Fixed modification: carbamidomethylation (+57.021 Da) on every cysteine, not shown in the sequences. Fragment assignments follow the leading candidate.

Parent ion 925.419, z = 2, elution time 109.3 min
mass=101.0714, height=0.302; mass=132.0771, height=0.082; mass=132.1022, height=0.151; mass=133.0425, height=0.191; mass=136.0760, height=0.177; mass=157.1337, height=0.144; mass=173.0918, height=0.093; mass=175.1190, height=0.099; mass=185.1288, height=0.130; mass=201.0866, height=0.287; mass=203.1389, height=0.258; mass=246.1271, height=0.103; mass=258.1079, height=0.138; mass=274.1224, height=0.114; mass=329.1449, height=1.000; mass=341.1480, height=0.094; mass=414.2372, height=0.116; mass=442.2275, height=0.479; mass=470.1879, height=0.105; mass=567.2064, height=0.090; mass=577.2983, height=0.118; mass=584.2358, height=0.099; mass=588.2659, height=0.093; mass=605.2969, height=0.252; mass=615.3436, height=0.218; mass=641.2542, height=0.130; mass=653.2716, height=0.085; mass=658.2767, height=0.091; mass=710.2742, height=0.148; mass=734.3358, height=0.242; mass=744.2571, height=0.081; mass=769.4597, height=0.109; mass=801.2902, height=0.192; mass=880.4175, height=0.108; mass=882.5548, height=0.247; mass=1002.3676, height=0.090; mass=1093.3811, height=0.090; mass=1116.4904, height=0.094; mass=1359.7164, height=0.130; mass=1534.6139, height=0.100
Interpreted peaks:
b3+	329.1449
b4+	442.2275
Imm-Q	101.0714
b2+	201.0866
y2+	203.1389
b5+	605.2969
b6+	734.3358
Imm-C(cam)	133.0425
Imm-Y	136.0760
y1+	132.1022
internal EQ	258.1079
y2-H2O+	185.1288
a5+	577.2983
a4+	414.2372
internal CI	274.1224
internal PADDA	470.1879
internal CI-CO	246.1271
b14+	1534.6139
internal GPAD	341.1480
y11+	1116.4904
b5-NH3+	588.2659
a2+	173.0918
Leading candidate: AEQLYEGPADDANCIAI
Certainty: near certain
Other possibilities: none in contention
Modified residues: only the fixed ones | Calculated monoisotopic mass: 1848.8200 Da | Bonds covered: 8 of 16 | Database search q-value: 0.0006 | Observed mass: 1848.823 Da | Cleavage: one end was not made by the enzyme | Residues the ladder does not order: A1-E2, G7-C14

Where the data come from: Cleaved with trypsin. Fragmentation by HCD.